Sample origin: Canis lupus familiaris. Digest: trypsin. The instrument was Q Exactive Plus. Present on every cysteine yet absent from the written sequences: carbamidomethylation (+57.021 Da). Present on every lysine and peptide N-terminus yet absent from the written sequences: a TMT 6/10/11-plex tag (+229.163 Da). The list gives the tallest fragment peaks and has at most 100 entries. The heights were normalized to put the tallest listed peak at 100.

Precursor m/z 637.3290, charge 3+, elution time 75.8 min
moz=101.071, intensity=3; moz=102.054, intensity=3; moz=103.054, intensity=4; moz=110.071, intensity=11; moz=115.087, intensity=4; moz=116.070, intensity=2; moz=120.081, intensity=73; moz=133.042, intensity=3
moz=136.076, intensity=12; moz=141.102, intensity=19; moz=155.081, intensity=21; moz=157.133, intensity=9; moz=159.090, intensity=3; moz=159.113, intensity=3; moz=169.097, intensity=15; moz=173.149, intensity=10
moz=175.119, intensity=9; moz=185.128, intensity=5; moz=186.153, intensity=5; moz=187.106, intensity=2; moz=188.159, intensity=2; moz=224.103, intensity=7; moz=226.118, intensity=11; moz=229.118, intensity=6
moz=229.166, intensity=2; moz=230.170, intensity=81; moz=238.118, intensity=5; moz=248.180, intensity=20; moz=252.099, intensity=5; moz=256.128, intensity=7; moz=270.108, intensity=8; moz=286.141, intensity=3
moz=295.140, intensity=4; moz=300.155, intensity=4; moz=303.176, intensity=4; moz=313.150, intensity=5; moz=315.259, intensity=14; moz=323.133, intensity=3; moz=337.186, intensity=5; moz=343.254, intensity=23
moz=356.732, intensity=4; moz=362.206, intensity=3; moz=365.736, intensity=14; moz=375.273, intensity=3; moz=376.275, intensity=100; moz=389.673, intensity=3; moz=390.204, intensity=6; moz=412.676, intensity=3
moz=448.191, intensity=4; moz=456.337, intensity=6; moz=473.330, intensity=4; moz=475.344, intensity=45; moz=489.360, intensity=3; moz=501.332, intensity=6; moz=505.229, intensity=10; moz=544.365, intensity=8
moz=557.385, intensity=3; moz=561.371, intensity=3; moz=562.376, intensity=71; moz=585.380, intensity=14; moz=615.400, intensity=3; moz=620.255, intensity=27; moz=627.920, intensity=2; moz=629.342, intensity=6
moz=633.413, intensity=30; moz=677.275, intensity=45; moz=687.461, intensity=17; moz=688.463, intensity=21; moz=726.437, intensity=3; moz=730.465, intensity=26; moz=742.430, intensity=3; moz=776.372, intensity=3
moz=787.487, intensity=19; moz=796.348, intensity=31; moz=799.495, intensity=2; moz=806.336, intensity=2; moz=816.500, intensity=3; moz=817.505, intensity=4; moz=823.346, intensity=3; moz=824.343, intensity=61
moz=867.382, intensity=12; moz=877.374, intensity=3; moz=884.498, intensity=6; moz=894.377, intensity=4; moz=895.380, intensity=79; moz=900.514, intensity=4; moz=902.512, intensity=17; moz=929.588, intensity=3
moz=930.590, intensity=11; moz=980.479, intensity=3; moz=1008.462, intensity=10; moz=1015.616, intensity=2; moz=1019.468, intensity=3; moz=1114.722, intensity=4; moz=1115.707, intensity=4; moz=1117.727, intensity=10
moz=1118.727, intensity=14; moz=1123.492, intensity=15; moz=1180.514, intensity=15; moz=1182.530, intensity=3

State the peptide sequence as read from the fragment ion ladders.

Precursor at m/z 637.3290 and 3+, hence neutral mass 1908.965 Da.

For the y series, read from the C-terminus and start from water plus a proton (19.018):
y1 376.275: +357.257 = K(+229.16)
y2 475.344: +99.069 = V
y3 562.376: +87.032 = S
y4 633.413: +71.037 = A
y5 730.465: +97.052 = P
y6 787.487: +57.022 = G
y7 902.512: +115.025 = D
Last y ion to MH+: 1007.46 = a gap of unknown composition

b-ion series, N-terminus onward, starting at 1.007 (a proton):
b1 390.204: +389.197 = C(+57.02) with the terminal +229.16
b2 505.229: +115.025 = D
b3 620.255: +115.026 = D
b4 677.275: +57.020 = G
b5 824.343: +147.068 = F
b6 895.380: +71.037 = A
b7 1008.462: +113.082 = L/I
b8 1123.492: +115.030 = D
b9 1180.514: +57.022 = G

CDDGFAIDGPASVK, calculated mass 1908.966 Da, is the peptide that was matched. The ladders do not distinguish L from I.

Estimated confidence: 99%
Ion assignments: 120.081 imm F; 133.042 imm C(cam); 141.102 int. PA-CO; 155.081 int. GP; 157.133 int. AI-CO; 159.113 int. SV-CO; 169.097 int. PA; 185.128 int. AI; 187.106 int. SV; 226.118 int. GPA; 229.118 int. ID; 230.170 whole tag; 238.118 int. PAS-H2O; 256.128 int. PAS; 270.108 int. DGP; 286.141 int. IDG; 300.155 int. AID; 313.150 int. GPAS; 356.732 y5-H2O(2+); 362.206 a1; 365.736 y5(2+); 376.275 y1; 390.204 b1; 475.344 y2; 505.229 b2; 544.365 y3-H2O; 562.376 y3; 615.400 y4-H2O; 620.255 b3; 633.413 y4; 677.275 b4; 730.465 y5; 787.487 y6; 796.348 a5; 806.336 b5-H2O; 824.343 b5; 867.382 a6; 877.374 b6-H2O; 884.498 y7-H2O; 895.380 b6; 902.512 y7; 1008.462 b7; 1123.492 b8; 1180.514 b9